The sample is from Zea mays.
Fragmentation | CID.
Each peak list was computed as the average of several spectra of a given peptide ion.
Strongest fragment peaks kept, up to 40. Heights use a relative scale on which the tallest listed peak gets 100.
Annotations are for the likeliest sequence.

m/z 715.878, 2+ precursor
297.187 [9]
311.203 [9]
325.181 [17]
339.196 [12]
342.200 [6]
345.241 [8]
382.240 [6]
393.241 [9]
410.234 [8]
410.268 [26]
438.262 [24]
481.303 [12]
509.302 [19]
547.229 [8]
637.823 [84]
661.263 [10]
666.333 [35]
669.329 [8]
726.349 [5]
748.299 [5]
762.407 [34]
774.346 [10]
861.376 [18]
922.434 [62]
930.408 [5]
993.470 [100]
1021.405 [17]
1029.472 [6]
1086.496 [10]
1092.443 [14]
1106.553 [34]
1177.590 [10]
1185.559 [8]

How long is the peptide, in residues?
Residue count: 14.

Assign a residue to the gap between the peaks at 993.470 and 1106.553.
Between the peaks lies a gap of 113.083, matching leucine or isoleucine (L/I), for which the residue mass is 113.084.

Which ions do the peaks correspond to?
297.187: a4
325.181: b4
339.196: GPAL internal
345.241: y3
410.268: a5
438.262: b5
481.303: a6
509.302: b6
637.823: y12++
666.333: y13++
669.329: b7
726.349: b8
762.407: y7
922.434: y8
993.470: y9
1086.496: b11
1106.553: y10
1177.590: y11
1185.559: b12

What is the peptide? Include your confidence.
- VGPALAC(+57.02)GC(+57.02)TVVVK | very high, 99%

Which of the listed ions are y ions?
y3, y7, y8, y9, y10, y11, y12 and y13.